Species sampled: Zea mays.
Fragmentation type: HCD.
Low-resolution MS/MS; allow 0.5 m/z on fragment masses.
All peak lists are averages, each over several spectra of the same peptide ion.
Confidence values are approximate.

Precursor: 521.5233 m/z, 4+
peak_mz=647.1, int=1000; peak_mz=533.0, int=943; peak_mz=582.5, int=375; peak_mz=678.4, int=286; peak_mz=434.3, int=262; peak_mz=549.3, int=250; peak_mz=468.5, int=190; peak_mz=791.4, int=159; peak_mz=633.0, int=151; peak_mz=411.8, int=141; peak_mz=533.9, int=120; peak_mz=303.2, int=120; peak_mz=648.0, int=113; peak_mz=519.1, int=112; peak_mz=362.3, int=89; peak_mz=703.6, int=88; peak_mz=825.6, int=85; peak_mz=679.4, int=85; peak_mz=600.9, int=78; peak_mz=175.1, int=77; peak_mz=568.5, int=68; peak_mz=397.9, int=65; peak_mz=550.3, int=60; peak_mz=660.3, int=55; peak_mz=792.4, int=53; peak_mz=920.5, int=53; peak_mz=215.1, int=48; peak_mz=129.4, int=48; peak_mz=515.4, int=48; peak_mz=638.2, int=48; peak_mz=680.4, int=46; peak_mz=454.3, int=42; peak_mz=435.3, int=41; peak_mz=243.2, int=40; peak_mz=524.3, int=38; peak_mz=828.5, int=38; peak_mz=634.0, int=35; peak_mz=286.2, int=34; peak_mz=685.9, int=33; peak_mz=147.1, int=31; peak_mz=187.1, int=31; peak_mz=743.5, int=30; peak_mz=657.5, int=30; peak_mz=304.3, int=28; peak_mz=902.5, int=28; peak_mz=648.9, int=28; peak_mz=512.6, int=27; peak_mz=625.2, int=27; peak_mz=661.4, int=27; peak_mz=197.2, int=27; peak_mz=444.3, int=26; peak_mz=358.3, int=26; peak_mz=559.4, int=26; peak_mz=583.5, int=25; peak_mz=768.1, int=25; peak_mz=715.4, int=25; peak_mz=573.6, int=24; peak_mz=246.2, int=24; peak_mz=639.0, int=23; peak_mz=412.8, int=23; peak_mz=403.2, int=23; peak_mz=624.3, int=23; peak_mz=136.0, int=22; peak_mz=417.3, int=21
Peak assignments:
- y1, 175.1
- y2, 246.2
- y3, 303.2
- y4, 434.3
- y5, 549.3
- y6, 678.4
- y7, 791.4
- y8, 920.5
- b4, 524.3
- b6²⁺, 362.3
- b7²⁺, 411.8
- b8²⁺, 468.5
- b9²⁺, 533.0
- b10²⁺, 582.5
- b11²⁺, 647.1
- b12²⁺, 703.6
- b13²⁺, 768.1
- b14²⁺, 825.6
- y3-NH3, 286.2
- y6-H2O, 660.3
- y8-H2O, 902.5
- y4 M+1, 435.3
- y5 M+1, 550.3
- y6-H2O M+1, 661.4
- y6 M+1, 679.4
- y7 M+1, 792.4
Best candidate: RRPNAQVLEVEIEDMGAR
P(correct): 99%
PTMs: none; Formula: C86H147N29O29S; Matched intensity: 73%; Residues the ladder does not order: R1-N4, A5-Q6